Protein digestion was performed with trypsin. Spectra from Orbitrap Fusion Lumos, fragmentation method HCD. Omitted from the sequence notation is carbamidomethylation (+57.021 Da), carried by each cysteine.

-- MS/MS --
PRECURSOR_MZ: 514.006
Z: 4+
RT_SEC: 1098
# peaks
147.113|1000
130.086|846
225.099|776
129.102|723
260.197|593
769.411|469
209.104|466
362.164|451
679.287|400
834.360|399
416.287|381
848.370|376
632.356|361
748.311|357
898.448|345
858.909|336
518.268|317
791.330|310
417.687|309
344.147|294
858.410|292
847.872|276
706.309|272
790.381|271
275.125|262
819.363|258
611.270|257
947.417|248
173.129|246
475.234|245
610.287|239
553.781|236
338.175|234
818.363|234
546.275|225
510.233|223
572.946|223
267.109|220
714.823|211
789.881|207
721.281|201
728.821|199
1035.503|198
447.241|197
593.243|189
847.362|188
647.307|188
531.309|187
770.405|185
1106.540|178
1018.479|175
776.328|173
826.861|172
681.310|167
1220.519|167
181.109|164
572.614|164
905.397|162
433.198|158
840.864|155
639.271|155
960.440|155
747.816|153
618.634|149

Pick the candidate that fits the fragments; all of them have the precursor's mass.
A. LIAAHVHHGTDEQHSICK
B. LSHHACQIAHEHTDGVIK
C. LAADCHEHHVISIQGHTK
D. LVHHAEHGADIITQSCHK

B
A count of matched b and y ions gives 2 for A, 23 for B, 3 for C and 2 for D.

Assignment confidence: firm, 99%
Interpreted peaks: 147.11 [y1 +K]; 260.20 [y2 +I]; 416.29 [y4 +GV]; 531.31 [y5 +D]; 632.36 [y6 +T]; 769.41 [y7 +H]; 898.45 [y8 +E]; 1035.50 [y9 +H]; 518.27 [y9^2]; 1106.54 [y10 +A]; 553.78 [y10^2]; 789.88 [y14^2]; 858.41 [y15^2 +H]; 572.61 [y15^3]; 647.31 [y17^3 +SH]; 338.18 [b3 +LSH]; 475.23 [b4 +H]; 546.28 [b5 +A]; 706.31 [b6 +C]; 834.36 [b7 +Q]; 417.69 [b7^2]; 1018.48 [b9 +IA]; 819.36 [b14^2]; 847.87 [b15^2 +G]; 129.10 [y1-H2O]; 130.09 [y1-NH3]; 173.13 [a2]; 447.24 [a4]; 181.11 [int HA-CO]; 209.10 [int HA]; 225.10 [int SH]; 267.11 [int HE]; 275.13 [int HH]; 572.95 [y15^3 M+1]; 790.38 [y14^2 M+1]; 848.37 [b15^2 M+1]; 858.91 [y15^2 M+1]